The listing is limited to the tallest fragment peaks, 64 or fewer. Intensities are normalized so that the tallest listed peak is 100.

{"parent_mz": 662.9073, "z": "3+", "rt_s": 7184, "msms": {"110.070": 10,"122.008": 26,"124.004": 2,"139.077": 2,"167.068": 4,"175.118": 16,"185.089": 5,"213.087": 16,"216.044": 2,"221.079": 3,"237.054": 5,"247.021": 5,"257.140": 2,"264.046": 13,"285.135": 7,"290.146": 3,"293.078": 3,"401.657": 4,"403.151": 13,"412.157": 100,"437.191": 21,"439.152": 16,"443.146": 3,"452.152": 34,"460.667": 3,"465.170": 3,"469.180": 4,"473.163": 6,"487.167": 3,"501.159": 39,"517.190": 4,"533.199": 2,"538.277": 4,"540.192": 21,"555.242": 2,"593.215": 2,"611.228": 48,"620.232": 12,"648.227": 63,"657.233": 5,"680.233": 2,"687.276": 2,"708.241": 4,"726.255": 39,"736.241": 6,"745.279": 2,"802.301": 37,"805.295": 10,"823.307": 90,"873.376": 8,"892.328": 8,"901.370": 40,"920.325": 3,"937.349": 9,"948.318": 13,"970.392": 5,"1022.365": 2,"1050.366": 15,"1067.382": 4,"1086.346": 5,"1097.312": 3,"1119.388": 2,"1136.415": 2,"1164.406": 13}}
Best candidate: DC[+45.9877]VHFPGVC[+45.9877]NPDATC[+45.9877]DR
Chance of being right: 99%
Runners-up: none in contention
Mods: methylthio (MMTS) blocking on C2, methylthio (MMTS) blocking on C9 and methylthio (MMTS) blocking on C15
Intensity explained: 79%
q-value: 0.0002
Measured neutral mass: 1985.700 Da
Interpreted peaks:
m/z 412.157: y7++
m/z 823.307: y7
m/z 648.227: b5
m/z 611.228: y5
m/z 901.370: b8
m/z 501.159: b4
m/z 726.255: y6
m/z 802.301: b7
m/z 540.192: y4
m/z 175.118: y1
m/z 213.087: internal PD
m/z 1050.366: b9
m/z 1164.406: b10
m/z 403.151: y7-H2O++
m/z 264.046: internal C[+45.9877]N
m/z 620.232: a5
m/z 805.295: y7-H2O
m/z 110.070: imm(H)
m/z 937.349: y8
m/z 873.376: a8
m/z 285.135: internal HF
m/z 473.163: a4
m/z 247.021: b2-H2O
m/z 1086.346: y9
m/z 657.233: precursor-NH3+++
m/z 517.190: internal PGVC[+45.9877]N
m/z 708.241: y6-H2O
m/z 401.657: b7++
m/z 469.180: y8++
m/z 920.325: y8-NH3
m/z 460.667: y8-NH3++
m/z 290.146: y2
m/z 745.279: b6
m/z 257.140: internal HF-CO
m/z 680.233: b12-NH3++
m/z 1022.365: a9
m/z 593.215: y10++
m/z 1136.415: a10
m/z 533.199: internal C[+45.9877]VHF

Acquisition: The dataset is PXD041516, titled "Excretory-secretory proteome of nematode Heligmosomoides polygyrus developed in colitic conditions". The sample material stems from Heligmosomoides polygyrus bakeri. Recorded for this sample: material: excretory-secretory products; time: L4 stage (6 days post infection). The digest was prepared with trypsin. Mass spectrometer: LTQ Orbitrap Elite.